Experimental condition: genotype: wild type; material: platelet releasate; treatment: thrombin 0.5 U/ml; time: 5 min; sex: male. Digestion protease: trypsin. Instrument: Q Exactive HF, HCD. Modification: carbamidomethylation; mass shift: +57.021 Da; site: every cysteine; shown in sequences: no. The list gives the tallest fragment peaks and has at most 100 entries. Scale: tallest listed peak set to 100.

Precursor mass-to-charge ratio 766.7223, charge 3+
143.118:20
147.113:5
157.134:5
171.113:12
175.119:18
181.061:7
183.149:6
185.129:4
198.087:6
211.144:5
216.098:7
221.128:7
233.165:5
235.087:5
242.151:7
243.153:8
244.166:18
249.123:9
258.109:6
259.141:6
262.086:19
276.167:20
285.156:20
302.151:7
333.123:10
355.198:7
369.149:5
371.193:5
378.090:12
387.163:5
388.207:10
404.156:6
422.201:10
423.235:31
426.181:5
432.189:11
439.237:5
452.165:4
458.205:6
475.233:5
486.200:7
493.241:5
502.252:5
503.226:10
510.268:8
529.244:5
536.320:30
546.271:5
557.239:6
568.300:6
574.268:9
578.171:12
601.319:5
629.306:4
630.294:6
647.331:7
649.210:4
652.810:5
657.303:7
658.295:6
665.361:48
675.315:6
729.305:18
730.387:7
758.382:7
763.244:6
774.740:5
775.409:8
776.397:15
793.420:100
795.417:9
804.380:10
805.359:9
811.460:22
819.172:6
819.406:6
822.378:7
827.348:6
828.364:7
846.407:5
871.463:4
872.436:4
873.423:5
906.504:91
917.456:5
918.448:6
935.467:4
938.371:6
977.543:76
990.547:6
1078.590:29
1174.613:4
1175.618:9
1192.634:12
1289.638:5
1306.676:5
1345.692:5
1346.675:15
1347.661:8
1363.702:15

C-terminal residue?
The residue is arginine (R).

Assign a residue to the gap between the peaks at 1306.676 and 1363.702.
With a residue mass of 57.021, glycine (G) matches the gap of 57.026.

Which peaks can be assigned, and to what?
143.118  a2+
157.134  int AI-CO
171.113  b2+
175.119  y1+
185.129  int AI
198.087  int NT-H2O
216.098  int NT
221.128  int TF-CO
242.151  int IQ
249.123  int TF
258.109  int QE
259.141  y2-NH3+
262.086  int NM(+15.99)
276.167  y2+
285.156  b3+
333.123  int NM(+15.99)A
371.193  int IQE
387.163  int GNNT
388.207  y6-H2O++
423.235  y3+
432.189  b4+
475.233  a5+
486.200  b5-NH3+
503.226  b5+
510.268  b6-CH4SO+
536.320  y4+
546.271  a6+
557.239  b6-NH3+
574.268  b6+
657.303  b7-H2O+
665.361  y5+
675.315  b7+
730.387  y13-NH3++
758.382  b8-CH4SO+
775.409  y6-H2O+
776.397  y6-NH3+
793.420  y6+
805.359  b8-NH3+
822.378  b8+
871.463  b9-CH4SO+
906.504  y7+
917.456  b9-H2O+
918.448  b9-NH3+
935.467  b9+
977.543  y8+
1078.590  y9+
1174.613  y10-H2O+
1192.634  y10+
1289.638  y11-NH3+
1306.676  y11+
1345.692  y12-H2O+
1346.675  y12-NH3+
1363.702  y12+

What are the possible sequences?
GLNM(+15.99)AATFLGNNTAIQELFTR
Estimated confidence: near certain, 99%
Could also be: n/a

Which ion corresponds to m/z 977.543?
The ion y8+ gives the peak at m/z 977.543; it corresponds to the last 8 residues (AIQELFTR), charge 1+.

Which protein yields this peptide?
Tubulin beta-1 chain (Tubb1, A2AQ07), residues 360 to 380.

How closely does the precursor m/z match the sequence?
The calculated m/z equals 766.7231; accordingly, the error equals -1.0 ppm.

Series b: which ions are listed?
b2, b3, b4, b5, b6, b7, b8 and b9.